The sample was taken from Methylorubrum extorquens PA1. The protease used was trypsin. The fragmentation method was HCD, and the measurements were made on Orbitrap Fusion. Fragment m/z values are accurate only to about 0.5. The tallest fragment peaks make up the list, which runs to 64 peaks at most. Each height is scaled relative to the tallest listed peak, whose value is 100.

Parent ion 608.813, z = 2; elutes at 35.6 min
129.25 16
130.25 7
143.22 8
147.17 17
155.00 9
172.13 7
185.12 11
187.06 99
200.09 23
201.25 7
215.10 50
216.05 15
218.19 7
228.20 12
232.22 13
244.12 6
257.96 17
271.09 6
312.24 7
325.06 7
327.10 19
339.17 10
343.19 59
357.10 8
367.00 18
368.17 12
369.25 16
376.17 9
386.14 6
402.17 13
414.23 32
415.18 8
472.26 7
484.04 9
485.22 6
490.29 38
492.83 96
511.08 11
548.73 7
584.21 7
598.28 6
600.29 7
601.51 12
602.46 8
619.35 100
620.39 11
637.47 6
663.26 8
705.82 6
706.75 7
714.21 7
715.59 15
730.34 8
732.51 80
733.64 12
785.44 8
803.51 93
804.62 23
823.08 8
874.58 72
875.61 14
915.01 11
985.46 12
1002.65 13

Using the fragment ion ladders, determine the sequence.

Neutral mass 1215.611 Da (precursor m/z 608.813, 2+).

y series | from C-terminus | start H2O + H+ (19.018):
y1 147.17: +128.15 = K/Q
y2 218.19: +71.02 = A
y4 376.17: +157.98 = possibly A + S, or G + T
y5 490.29: +114.12 = N
y6 619.35: +129.06 = E
y7 732.51: +113.16 = L/I
y8 803.51: +71.00 = A
y9 874.58: +71.07 = A
y10 1002.65: +128.07 = K/Q
Remaining mass between the last y ion and MH+: 213.97 = possibly D + V, or L/I + T

b series from the N-terminal end, starting value H+ (1.007):
b2 215.10: +214.09 = possibly D + V, or L/I + T
b3 343.19: +128.09 = K/Q
b4 414.23: +71.04 = A
b6 598.28: +184.05 = possibly A + L/I, or P + S

So far the sequence reads [214.09](K/Q)AALEN[157.98]A(K/Q), with masses in place of the unread parts. L is written for L/I.

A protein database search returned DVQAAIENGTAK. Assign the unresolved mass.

214.09: DV, 214.095 by calculation
157.98: GT, 158.069 by calculation
Whole peptide: calculated 1215.610 Da, measured 1215.611.

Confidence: very strong, 99%
Marked peaks: 147.17: y1 | 187.06: a2 | 200.09: y2-H2O | 215.10: b2 | 218.19: y2 | 325.06: b3-H2O | 343.19: b3 | 367.00: y7^2 | 376.17: y4 | 402.17: y8^2 | 414.23: b4 | 415.18: b4 isotope | 472.26: y5-H2O | 490.29: y5 | 492.83: y10-H2O^2 | 598.28: b6 | 619.35: y6 | 620.39: y6 isotope | 732.51: y7 | 733.64: y7 isotope | 785.44: y8-H2O | 803.51: y8 | 804.62: y8 isotope | 874.58: y9 | 875.61: y9 isotope | 1002.65: y10